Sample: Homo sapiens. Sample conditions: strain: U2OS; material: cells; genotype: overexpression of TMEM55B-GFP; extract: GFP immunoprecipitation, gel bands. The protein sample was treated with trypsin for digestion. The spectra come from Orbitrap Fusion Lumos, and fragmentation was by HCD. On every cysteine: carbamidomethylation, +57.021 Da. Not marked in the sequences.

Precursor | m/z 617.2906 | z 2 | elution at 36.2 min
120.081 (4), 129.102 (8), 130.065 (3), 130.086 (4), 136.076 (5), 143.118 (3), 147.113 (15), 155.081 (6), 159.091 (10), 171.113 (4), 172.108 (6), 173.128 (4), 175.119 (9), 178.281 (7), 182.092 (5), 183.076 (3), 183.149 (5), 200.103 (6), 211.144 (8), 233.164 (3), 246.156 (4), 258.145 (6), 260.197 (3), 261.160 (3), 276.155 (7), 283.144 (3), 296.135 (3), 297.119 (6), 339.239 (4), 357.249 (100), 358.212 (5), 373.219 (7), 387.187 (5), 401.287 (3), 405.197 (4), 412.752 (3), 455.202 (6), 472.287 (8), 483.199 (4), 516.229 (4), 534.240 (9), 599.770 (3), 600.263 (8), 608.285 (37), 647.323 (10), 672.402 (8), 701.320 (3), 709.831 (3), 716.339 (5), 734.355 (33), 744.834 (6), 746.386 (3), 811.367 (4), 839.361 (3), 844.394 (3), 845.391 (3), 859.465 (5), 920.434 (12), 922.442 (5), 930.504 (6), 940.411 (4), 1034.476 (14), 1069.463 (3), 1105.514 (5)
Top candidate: QANWSLEEEK (high, 99%)
Calculated monoisotopic mass: 1232.5673 Da; Precursor mass error: -0.6 ppm; Bond coverage: 9 of 9; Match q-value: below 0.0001; From protein: Abscission/NoCut checkpoint regulator (ZFYVE19, Q96K21); Measured neutral mass: 1232.567 Da; Order taken from the database: none
Interpreted peaks: 129.102 (y1-H2O); 130.086 (y1-NH3); 147.113 (y1); 159.091 (imm(W)); 172.108 (a2); 182.092 (b2-H2O); 183.076 (b2-NH3); 200.103 (b2); 258.145 (y2-H2O); 276.155 (y2); 296.135 (b3-H2O); 297.119 (b3-NH3); 387.187 (y3-H2O); 405.197 (y3); 483.199 (b4-NH3); 516.229 (y4-H2O); 534.240 (y4); 608.285 (p-H2O++); 647.323 (y5); 716.339 (y6-H2O); 734.355 (y6); 811.367 (b7-H2O); 920.434 (y7); 940.411 (b8-H2O); 1034.476 (y8); 1069.463 (b9-H2O); 1105.514 (y9)